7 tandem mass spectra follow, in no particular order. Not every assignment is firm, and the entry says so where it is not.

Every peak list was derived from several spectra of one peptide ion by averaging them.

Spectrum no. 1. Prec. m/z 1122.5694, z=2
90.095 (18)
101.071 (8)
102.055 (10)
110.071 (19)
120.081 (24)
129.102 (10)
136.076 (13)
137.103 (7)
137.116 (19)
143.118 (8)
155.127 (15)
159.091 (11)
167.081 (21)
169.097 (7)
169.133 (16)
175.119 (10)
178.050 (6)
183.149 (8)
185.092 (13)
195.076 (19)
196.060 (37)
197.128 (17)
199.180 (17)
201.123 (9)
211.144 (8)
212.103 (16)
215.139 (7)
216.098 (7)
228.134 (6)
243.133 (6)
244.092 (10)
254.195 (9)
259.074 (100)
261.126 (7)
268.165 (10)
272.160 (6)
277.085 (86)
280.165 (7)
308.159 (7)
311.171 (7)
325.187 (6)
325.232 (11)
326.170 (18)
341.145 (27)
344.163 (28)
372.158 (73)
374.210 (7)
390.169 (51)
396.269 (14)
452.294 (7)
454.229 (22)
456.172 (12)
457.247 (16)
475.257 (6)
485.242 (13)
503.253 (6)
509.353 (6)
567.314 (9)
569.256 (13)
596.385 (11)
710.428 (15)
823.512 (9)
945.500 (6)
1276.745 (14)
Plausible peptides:
1. EM(ox)LIADGIDPNELLN(deam)SLAAVK(deam), very low
2. EM(ox)LIADGIDPN(deam)ELLNSLAAVK(deam), very low
What each peak is, assuming the first:
90.095 (18) = ?
101.071 (8) = ?
102.055 (10) = a1
110.071 (19) = ?
120.081 (24) = ?
129.102 (10) = ?
136.076 (13) = ?
137.103 (7) = ?
137.116 (19) = ?
143.118 (8) = ?
155.127 (15) = ?
159.091 (11) = ?
167.081 (21) = ?
169.097 (7) = ?
169.133 (16) = ?
175.119 (10) = ?
178.050 (6) = ?
183.149 (8) = ?
185.092 (13) = ?
195.076 (19) = ?
196.060 (37) = ?
197.128 (17) = ?
199.180 (17) = ?
201.123 (9) = ?
211.144 (8) = ?
212.103 (16) = ?
215.139 (7) = ?
216.098 (7) = ?
228.134 (6) = ?
243.133 (6) = ?
244.092 (10) = int. ADG
254.195 (9) = ?
259.074 (100) = b2-H2O
261.126 (7) = ?
268.165 (10) = ?
272.160 (6) = int. SLA
277.085 (86) = b2
280.165 (7) = ?
308.159 (7) = ?
311.171 (7) = ?
325.187 (6) = ?
325.232 (11) = ?
326.170 (18) = b3-CH4SO
341.145 (27) = int. PNE
344.163 (28) = ?
372.158 (73) = b3-H2O
374.210 (7) = int. M(ox)LI
390.169 (51) = b3
396.269 (14) = ?
452.294 (7) = ?
454.229 (22) = int. PNEL
456.172 (12) = int. DPNE
457.247 (16) = ?
475.257 (6) = a4
485.242 (13) = b4-H2O
503.253 (6) = b4
509.353 (6) = ?
567.314 (9) = int. PNELL
569.256 (13) = ?
596.385 (11) = ?
710.428 (15) = ?
823.512 (9) = ?
945.500 (6) = ?
1276.745 (14) = ?

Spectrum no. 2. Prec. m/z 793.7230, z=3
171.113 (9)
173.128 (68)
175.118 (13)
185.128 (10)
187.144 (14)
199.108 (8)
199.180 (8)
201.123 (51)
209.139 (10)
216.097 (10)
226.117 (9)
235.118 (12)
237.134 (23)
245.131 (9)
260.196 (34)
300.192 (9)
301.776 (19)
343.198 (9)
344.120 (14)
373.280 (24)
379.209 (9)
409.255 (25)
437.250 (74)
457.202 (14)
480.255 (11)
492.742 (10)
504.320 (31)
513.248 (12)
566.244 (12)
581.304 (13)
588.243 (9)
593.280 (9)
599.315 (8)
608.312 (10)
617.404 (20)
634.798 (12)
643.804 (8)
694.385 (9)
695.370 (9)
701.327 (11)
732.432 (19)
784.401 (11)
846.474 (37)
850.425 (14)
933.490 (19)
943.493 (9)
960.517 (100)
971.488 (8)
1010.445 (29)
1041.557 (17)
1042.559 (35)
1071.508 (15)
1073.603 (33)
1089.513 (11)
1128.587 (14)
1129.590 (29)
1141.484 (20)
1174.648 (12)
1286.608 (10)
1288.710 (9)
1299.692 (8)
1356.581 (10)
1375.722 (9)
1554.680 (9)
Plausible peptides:
1. ISINGNLIPTSQMC(cam)NQQTGFR, very high
Share of listed intensity explained: 24%
What each peak is:
171.113 (9) = ?
173.128 (68) = a2
175.118 (13) = y1
185.128 (10) = ?
187.144 (14) = ?
199.108 (8) = ?
199.180 (8) = ?
201.123 (51) = b2
209.139 (10) = ?
216.097 (10) = ?
226.117 (9) = ?
235.118 (12) = ?
237.134 (23) = ?
245.131 (9) = ?
260.196 (34) = ?
300.192 (9) = ?
301.776 (19) = ?
343.198 (9) = ?
344.120 (14) = ?
373.280 (24) = ?
379.209 (9) = y3
409.255 (25) = ?
437.250 (74) = ?
457.202 (14) = ?
480.255 (11) = y4
492.742 (10) = ?
504.320 (31) = ?
513.248 (12) = ?
566.244 (12) = ?
581.304 (13) = b6-H2O
588.243 (9) = ?
593.280 (9) = ?
599.315 (8) = b6
608.312 (10) = y5
617.404 (20) = ?
634.798 (12) = ?
643.804 (8) = ?
694.385 (9) = b7-H2O
695.370 (9) = b7-NH3
701.327 (11) = ?
732.432 (19) = ?
784.401 (11) = ?
846.474 (37) = ?
850.425 (14) = y7
933.490 (19) = ?
943.493 (9) = ?
960.517 (100) = ?
971.488 (8) = ?
1010.445 (29) = y8
1041.557 (17) = ?
1042.559 (35) = ?
1071.508 (15) = ?
1073.603 (33) = ?
1089.513 (11) = ?
1128.587 (14) = ?
1129.590 (29) = ?
1141.484 (20) = y9
1174.648 (12) = ?
1286.608 (10) = ?
1288.710 (9) = ?
1299.692 (8) = ?
1356.581 (10) = y11
1375.722 (9) = ?
1554.680 (9) = y13

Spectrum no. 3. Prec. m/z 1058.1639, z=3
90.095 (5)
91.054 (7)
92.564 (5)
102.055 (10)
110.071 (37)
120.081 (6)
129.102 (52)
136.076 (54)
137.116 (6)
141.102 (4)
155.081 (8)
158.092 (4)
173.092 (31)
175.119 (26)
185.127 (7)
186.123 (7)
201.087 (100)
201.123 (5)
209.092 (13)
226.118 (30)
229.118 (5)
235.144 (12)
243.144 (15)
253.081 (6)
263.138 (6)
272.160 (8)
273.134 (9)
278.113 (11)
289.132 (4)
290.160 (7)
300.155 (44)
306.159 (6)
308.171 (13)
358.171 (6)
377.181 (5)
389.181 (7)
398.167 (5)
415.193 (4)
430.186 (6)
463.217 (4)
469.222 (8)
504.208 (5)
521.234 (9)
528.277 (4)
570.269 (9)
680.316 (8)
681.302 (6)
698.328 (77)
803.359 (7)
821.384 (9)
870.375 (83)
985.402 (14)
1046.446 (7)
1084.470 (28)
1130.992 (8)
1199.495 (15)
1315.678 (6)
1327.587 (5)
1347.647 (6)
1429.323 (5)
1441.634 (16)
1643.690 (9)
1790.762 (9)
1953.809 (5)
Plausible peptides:
1. LDLYGKVDGLHYFSDNK(+8)DVDGDQTYMR, high
Share of listed intensity explained: 44%; Protein's organism: Escherichia coli
What each peak is:
90.095 (5) = ?
91.054 (7) = ?
92.564 (5) = ?
102.055 (10) = ?
110.071 (37) = imm(H)
120.081 (6) = imm(F)
129.102 (52) = ?
136.076 (54) = imm(Y)
137.116 (6) = ?
141.102 (4) = ?
155.081 (8) = ?
158.092 (4) = y1-NH3
173.092 (31) = ?
175.119 (26) = y1
185.127 (7) = ?
186.123 (7) = int. GK
201.087 (100) = ?
201.123 (5) = a2
209.092 (13) = ?
226.118 (30) = ?
229.118 (5) = b2
235.144 (12) = ?
243.144 (15) = ?
253.081 (6) = ?
263.138 (6) = ?
272.160 (8) = ?
273.134 (9) = ?
278.113 (11) = ?
289.132 (4) = y2-NH3
290.160 (7) = ?
300.155 (44) = ?
306.159 (6) = y2
308.171 (13) = int. GLH
358.171 (6) = ?
377.181 (5) = ?
389.181 (7) = ?
398.167 (5) = int. YFS
415.193 (4) = ?
430.186 (6) = ?
463.217 (4) = ?
469.222 (8) = y3
504.208 (5) = ?
521.234 (9) = ?
528.277 (4) = ?
570.269 (9) = y4
680.316 (8) = y5-H2O
681.302 (6) = y5-NH3
698.328 (77) = y5
803.359 (7) = ?
821.384 (9) = ?
870.375 (83) = y7
985.402 (14) = y8
1046.446 (7) = ?
1084.470 (28) = y9
1130.992 (8) = ?
1199.495 (15) = y10
1315.678 (6) = ?
1327.587 (5) = ?
1347.647 (6) = ?
1429.323 (5) = ?
1441.634 (16) = ?
1643.690 (9) = ?
1790.762 (9) = ?
1953.809 (5) = ?

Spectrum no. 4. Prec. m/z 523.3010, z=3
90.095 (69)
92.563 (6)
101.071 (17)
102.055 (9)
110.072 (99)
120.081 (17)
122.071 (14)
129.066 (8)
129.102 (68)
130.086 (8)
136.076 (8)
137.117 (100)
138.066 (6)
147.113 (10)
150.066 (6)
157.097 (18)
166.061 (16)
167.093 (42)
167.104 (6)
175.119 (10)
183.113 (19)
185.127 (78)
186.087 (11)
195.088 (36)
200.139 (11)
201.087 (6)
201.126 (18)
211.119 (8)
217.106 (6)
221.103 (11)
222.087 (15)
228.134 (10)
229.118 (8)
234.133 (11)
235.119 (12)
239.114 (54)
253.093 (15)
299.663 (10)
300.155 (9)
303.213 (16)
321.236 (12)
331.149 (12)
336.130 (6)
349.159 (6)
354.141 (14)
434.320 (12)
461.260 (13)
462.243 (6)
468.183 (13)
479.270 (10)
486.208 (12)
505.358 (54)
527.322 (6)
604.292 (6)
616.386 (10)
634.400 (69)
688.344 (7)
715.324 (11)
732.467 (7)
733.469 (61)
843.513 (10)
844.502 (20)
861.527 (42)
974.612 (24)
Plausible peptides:
1. THDNK(+8)LQVEAIK(+8)R, high
Share of listed intensity explained: 18%; Protein's organism: Escherichia coli
What each peak is:
90.095 (69) = ?
92.563 (6) = ?
101.071 (17) = imm(Q)
102.055 (9) = imm(E)
110.072 (99) = imm(H)
120.081 (17) = ?
122.071 (14) = ?
129.066 (8) = ?
129.102 (68) = ?
130.086 (8) = ?
136.076 (8) = ?
137.117 (100) = ?
138.066 (6) = ?
147.113 (10) = ?
150.066 (6) = ?
157.097 (18) = ?
166.061 (16) = ?
167.093 (42) = ?
167.104 (6) = ?
175.119 (10) = y1
183.113 (19) = ?
185.127 (78) = ?
186.087 (11) = ?
195.088 (36) = ?
200.139 (11) = ?
201.087 (6) = ?
201.126 (18) = ?
211.119 (8) = a2
217.106 (6) = ?
221.103 (11) = b2-H2O
222.087 (15) = ?
228.134 (10) = ?
229.118 (8) = ?
234.133 (11) = ?
235.119 (12) = ?
239.114 (54) = b2
253.093 (15) = ?
299.663 (10) = ?
300.155 (9) = ?
303.213 (16) = ?
321.236 (12) = ?
331.149 (12) = ?
336.130 (6) = b3-H2O
349.159 (6) = ?
354.141 (14) = b3
434.320 (12) = ?
461.260 (13) = ?
462.243 (6) = ?
468.183 (13) = b4
479.270 (10) = ?
486.208 (12) = ?
505.358 (54) = ?
527.322 (6) = ?
604.292 (6) = b5
616.386 (10) = ?
634.400 (69) = ?
688.344 (7) = ?
715.324 (11) = ?
732.467 (7) = ?
733.469 (61) = ?
843.513 (10) = ?
844.502 (20) = ?
861.527 (42) = ?
974.612 (24) = ?

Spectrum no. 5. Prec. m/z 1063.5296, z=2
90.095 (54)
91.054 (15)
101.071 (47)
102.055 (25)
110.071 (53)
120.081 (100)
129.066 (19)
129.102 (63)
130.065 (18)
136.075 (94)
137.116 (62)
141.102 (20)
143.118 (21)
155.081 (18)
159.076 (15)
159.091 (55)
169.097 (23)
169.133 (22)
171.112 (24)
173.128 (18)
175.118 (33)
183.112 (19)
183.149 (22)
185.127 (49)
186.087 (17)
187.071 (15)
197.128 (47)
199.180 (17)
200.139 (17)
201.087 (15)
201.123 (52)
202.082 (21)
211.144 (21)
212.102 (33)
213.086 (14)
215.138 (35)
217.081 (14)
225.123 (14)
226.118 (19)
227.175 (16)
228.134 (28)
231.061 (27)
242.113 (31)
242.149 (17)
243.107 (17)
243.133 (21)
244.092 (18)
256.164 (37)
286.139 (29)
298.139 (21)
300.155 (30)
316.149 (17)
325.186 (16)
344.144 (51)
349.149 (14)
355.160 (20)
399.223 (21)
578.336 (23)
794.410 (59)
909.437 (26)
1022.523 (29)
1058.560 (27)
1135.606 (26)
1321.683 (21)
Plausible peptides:
1. DDLLNSFWLLDSEK(+8)GEAR(+10), very high
Share of listed intensity explained: 30%; Protein's organism: Escherichia coli
What each peak is:
90.095 (54) = ?
91.054 (15) = ?
101.071 (47) = ?
102.055 (25) = imm(E)
110.071 (53) = ?
120.081 (100) = imm(F)
129.066 (19) = ?
129.102 (63) = ?
130.065 (18) = ?
136.075 (94) = ?
137.116 (62) = ?
141.102 (20) = ?
143.118 (21) = ?
155.081 (18) = ?
159.076 (15) = ?
159.091 (55) = imm(W)
169.097 (23) = ?
169.133 (22) = ?
171.112 (24) = ?
173.128 (18) = ?
175.118 (33) = ?
183.112 (19) = ?
183.149 (22) = ?
185.127 (49) = y1
186.087 (17) = ?
187.071 (15) = ?
197.128 (47) = ?
199.180 (17) = ?
200.139 (17) = ?
201.087 (15) = ?
201.123 (52) = ?
202.082 (21) = ?
211.144 (21) = ?
212.102 (33) = ?
213.086 (14) = ?
215.138 (35) = ?
217.081 (14) = ?
225.123 (14) = ?
226.118 (19) = ?
227.175 (16) = ?
228.134 (28) = ?
231.061 (27) = b2
242.113 (31) = ?
242.149 (17) = ?
243.107 (17) = ?
243.133 (21) = ?
244.092 (18) = ?
256.164 (37) = y2
286.139 (29) = ?
298.139 (21) = ?
300.155 (30) = ?
316.149 (17) = a3
325.186 (16) = ?
344.144 (51) = b3
349.149 (14) = int. NSF
355.160 (20) = ?
399.223 (21) = ?
578.336 (23) = y5
794.410 (59) = y7
909.437 (26) = y8
1022.523 (29) = y9
1058.560 (27) = ?
1135.606 (26) = y10
1321.683 (21) = y11

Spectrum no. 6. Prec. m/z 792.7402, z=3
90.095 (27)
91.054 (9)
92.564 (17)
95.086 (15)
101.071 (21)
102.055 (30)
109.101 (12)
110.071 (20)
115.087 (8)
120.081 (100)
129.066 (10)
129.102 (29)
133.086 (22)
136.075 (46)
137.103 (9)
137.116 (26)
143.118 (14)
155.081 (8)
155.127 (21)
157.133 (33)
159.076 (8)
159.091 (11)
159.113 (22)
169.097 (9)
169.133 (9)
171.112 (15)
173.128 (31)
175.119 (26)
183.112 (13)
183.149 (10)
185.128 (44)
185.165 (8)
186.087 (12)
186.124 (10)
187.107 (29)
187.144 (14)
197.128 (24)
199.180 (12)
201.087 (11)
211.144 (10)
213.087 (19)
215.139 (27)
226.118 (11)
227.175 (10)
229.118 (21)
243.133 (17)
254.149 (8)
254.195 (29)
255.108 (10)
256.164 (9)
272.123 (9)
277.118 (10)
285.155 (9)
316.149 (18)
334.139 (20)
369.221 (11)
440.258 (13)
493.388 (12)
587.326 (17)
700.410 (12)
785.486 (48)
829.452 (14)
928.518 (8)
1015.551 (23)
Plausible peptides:
1. LAEGEEFTVGQSISVELFADVK(+8), high
Share of listed intensity explained: 38%; Protein's organism: Escherichia coli
What each peak is:
90.095 (27) = ?
91.054 (9) = ?
92.564 (17) = ?
95.086 (15) = ?
101.071 (21) = imm(Q)
102.055 (30) = imm(E)
109.101 (12) = ?
110.071 (20) = ?
115.087 (8) = ?
120.081 (100) = imm(F)
129.066 (10) = ?
129.102 (29) = ?
133.086 (22) = ?
136.075 (46) = ?
137.103 (9) = ?
137.116 (26) = y1-H2O
143.118 (14) = ?
155.081 (8) = ?
155.127 (21) = y1
157.133 (33) = a2
159.076 (8) = ?
159.091 (11) = ?
159.113 (22) = ?
169.097 (9) = ?
169.133 (9) = ?
171.112 (15) = ?
173.128 (31) = ?
175.119 (26) = ?
183.112 (13) = ?
183.149 (10) = ?
185.128 (44) = b2
185.165 (8) = ?
186.087 (12) = ?
186.124 (10) = ?
187.107 (29) = ?
187.144 (14) = ?
197.128 (24) = ?
199.180 (12) = ?
201.087 (11) = ?
211.144 (10) = ?
213.087 (19) = ?
215.139 (27) = ?
226.118 (11) = ?
227.175 (10) = ?
229.118 (21) = ?
243.133 (17) = ?
254.149 (8) = ?
254.195 (29) = y2
255.108 (10) = ?
256.164 (9) = ?
272.123 (9) = ?
277.118 (10) = ?
285.155 (9) = int. VGQ
316.149 (18) = int. SVE
334.139 (20) = int. FAD
369.221 (11) = y3
440.258 (13) = y4
493.388 (12) = ?
587.326 (17) = y5
700.410 (12) = y6
785.486 (48) = ?
829.452 (14) = y7
928.518 (8) = y8
1015.551 (23) = y9

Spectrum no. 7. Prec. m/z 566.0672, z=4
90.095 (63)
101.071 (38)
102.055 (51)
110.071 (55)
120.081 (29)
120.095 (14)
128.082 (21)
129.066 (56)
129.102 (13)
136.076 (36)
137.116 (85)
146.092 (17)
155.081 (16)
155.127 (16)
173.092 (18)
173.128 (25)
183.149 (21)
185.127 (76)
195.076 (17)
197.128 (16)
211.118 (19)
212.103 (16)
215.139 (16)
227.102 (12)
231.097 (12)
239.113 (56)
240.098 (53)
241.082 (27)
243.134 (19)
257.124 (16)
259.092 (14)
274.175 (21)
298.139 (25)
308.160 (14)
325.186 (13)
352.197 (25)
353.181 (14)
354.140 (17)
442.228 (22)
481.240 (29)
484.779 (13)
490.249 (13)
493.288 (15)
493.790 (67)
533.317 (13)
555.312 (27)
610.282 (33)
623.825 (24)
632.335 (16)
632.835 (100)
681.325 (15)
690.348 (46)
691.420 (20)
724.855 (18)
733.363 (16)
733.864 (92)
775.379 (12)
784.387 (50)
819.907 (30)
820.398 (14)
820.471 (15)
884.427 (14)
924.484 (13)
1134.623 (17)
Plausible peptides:
1. ISEHK(+8)PEAVKPLADVQEQVK(+8), low
What each peak is:
90.095 (63) = ?
101.071 (38) = imm(Q)
102.055 (51) = imm(E)
110.071 (55) = imm(H)
120.081 (29) = ?
120.095 (14) = ?
128.082 (21) = ?
129.066 (56) = ?
129.102 (13) = ?
136.076 (36) = ?
137.116 (85) = y1-H2O
146.092 (17) = ?
155.081 (16) = ?
155.127 (16) = y1
173.092 (18) = ?
173.128 (25) = a2
183.149 (21) = ?
185.127 (76) = ?
195.076 (17) = ?
197.128 (16) = ?
211.118 (19) = ?
212.103 (16) = ?
215.139 (16) = ?
227.102 (12) = ?
231.097 (12) = ?
239.113 (56) = ?
240.098 (53) = ?
241.082 (27) = ?
243.134 (19) = ?
257.124 (16) = ?
259.092 (14) = ?
274.175 (21) = ?
298.139 (25) = ?
308.160 (14) = ?
325.186 (13) = ?
352.197 (25) = ?
353.181 (14) = ?
354.140 (17) = ?
442.228 (22) = b8-NH3 2+
481.240 (29) = ?
484.779 (13) = ?
490.249 (13) = ?
493.288 (15) = y4-H2O
493.790 (67) = ?
533.317 (13) = ?
555.312 (27) = b10-H2O 2+
610.282 (33) = ?
623.825 (24) = ?
632.335 (16) = ?
632.835 (100) = ?
681.325 (15) = ?
690.348 (46) = ?
691.420 (20) = ?
724.855 (18) = ?
733.363 (16) = ?
733.864 (92) = ?
775.379 (12) = ?
784.387 (50) = ?
819.907 (30) = ?
820.398 (14) = ?
820.471 (15) = ?
884.427 (14) = ?
924.484 (13) = y8
1134.623 (17) = y10

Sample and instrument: The sample was taken from Escherichia coli. Fragmentation mode: HCD.